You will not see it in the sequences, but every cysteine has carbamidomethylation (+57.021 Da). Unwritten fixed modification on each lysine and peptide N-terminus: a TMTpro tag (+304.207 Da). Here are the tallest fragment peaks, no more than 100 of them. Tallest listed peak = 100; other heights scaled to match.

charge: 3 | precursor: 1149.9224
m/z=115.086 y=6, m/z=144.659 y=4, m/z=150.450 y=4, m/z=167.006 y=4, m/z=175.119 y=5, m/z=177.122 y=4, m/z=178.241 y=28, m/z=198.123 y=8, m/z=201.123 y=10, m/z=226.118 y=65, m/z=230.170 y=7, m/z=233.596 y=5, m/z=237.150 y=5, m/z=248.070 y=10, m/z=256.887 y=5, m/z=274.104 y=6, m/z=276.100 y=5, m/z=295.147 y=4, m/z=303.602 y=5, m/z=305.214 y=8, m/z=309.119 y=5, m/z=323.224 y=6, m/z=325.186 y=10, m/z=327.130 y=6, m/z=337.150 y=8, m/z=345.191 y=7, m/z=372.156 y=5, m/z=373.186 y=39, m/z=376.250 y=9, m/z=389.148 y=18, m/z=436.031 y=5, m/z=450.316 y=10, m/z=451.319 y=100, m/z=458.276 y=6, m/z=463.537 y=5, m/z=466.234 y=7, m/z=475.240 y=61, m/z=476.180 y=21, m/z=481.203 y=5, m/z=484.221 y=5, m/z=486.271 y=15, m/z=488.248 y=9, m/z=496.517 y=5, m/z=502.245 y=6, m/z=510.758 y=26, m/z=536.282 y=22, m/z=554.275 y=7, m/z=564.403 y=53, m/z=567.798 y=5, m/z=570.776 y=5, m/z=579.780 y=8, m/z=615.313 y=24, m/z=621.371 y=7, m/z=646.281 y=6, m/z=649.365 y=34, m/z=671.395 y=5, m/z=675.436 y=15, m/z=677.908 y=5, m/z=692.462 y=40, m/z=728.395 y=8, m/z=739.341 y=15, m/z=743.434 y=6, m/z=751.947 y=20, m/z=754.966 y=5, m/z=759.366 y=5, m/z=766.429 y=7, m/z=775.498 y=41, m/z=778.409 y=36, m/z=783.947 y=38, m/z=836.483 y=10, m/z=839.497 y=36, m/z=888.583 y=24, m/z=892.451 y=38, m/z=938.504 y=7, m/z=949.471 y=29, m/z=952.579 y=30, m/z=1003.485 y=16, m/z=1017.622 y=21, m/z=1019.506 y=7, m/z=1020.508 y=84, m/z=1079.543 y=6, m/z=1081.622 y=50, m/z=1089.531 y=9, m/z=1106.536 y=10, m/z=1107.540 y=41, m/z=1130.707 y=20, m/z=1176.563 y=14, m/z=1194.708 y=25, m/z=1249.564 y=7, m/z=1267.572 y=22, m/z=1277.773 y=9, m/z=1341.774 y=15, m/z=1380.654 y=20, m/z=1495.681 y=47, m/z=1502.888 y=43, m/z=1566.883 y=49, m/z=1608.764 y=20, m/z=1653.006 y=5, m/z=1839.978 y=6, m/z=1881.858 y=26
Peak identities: 451.319 is y1, 564.403 is y2, 692.462 is y3, 839.497 is y4, 952.579 is y5, 1081.622 is y6, 1194.708 is y7, 1341.774 is y8, 671.395 is y8++, 1566.883 is y10, 783.947 is y10++, 1839.978 is y13, 376.250 is b1, 536.282 is b2, 649.365 is b3, 778.409 is b4, 892.451 is b5, 949.471 is b6, 1020.508 is b7, 1107.540 is b8, 1267.572 is b9, 1380.654 is b10, 1495.681 is b11, 1608.764 is b12, 1881.858 is b15, 675.436 is y3-NH3, 775.498 is y4-CH4SO, 888.583 is y5-CH4SO, 1017.622 is y6-CH4SO, 1130.707 is y7-CH4SO, 1277.773 is y8-CH4SO, 1502.888 is y10-CH4SO, 751.947 is y10-CH4SO++, 1003.485 is b7-NH3, 1089.531 is b8-H2O, 1249.564 is b9-H2O, 621.371 is a3, 1079.543 is a8, 198.123 is internal PQ-CO, 201.123 is internal IS, 226.118 is internal PQ, 248.070 is internal SC, 274.104 is internal SGE, 276.100 is internal M[Oxidation]Q, 373.186 is internal PQF, 389.148 is internal CID, 476.180 is internal SCID, 486.271 is internal PQFL, 615.313 is internal PQFLE, 728.395 is internal PQFLEL, 305.214 is tag ion
Sequence: ACIENGASCIDISGEPQFLELM[Oxidation]QLK (0.99)
Mods: oxidation on M22; Chemical formula: C136[13C]14H245N33[15N]4O48S3; Calculated mass: 3446.7381 Da; Intensity explained: 77%; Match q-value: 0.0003; Protein: Saccharopine dehydrogenase-like oxidoreductase (SCCPDH, Q8NBX0); Position in protein: 112-136; Precursor neutral mass: 3446.745 Da; Order taken from the database: S13-E15, P16-Q17

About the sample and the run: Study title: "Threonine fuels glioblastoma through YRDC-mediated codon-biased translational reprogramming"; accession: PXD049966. Origin (species): Homo sapiens. The study asks how threonine and the tRNA t6A-modifying enzyme YRDC support elevated translation in glioblastoma stem cells. Proteomes of patient-derived glioblastoma stem cells grown in control or threonine-altered medium were compared using multiplexed TMTpro labelling. Sample conditions: strain: GSC456; material: glioblastoma stem cells; health: glioblastoma; fraction: 04. Protein cleavage by trypsin. Note that the data were acquired on Orbitrap Fusion Lumos with HCD fragmentation.